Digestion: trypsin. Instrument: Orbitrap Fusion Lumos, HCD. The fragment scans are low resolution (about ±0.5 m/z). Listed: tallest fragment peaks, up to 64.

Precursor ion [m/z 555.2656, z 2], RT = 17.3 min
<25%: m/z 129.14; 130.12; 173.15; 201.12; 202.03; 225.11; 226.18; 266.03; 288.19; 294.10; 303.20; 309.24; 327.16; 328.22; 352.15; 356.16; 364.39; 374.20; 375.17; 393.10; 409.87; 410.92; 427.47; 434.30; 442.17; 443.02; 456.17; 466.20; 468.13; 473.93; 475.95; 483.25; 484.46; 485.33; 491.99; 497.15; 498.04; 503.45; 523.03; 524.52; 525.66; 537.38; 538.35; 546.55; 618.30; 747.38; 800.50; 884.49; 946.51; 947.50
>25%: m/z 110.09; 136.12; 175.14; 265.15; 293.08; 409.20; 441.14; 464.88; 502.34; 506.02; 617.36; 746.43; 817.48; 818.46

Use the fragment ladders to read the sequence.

The neutral mass of the precursor (m/z 555.2656, 2+) is 1108.517 Da.

The y ladder begins at 19.018 (water plus a proton) and is read from the C-terminus:
y1 175.14: +156.12 = R
y2 303.20: +128.06 = K/Q
y3 374.20: +71.00 = A
y4 502.34: +128.14 = K/Q
y5 617.36: +115.02 = D
y6 746.43: +129.07 = E
y7 817.48: +71.05 = A
y8 946.51: +129.03 = E
Interval from the last y ion to the full peptide (MH+): 163.01 = Y

This spectrum was matched to YEAEDKAQR, which has a computed mass of 1108.515 Da. Note that the steps do not separate K from Q.

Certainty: 99%
Fragment annotation: 175.14 y1 | 265.15 a2 | 293.08 b2 | 303.20 y2 | 309.24 y5²⁺ | 356.16 y3-H2O | 374.20 y3 | 375.17 y3 13C | 409.20 y7²⁺ | 473.93 y8²⁺ | 502.34 y4 | 503.45 y4 13C | 546.55 precursor-H2O²⁺ | 617.36 y5 | 746.43 y6 | 747.38 y6 13C | 800.50 y7-NH3 | 817.48 y7 | 818.46 y7 13C | 946.51 y8 | 947.50 y8 13C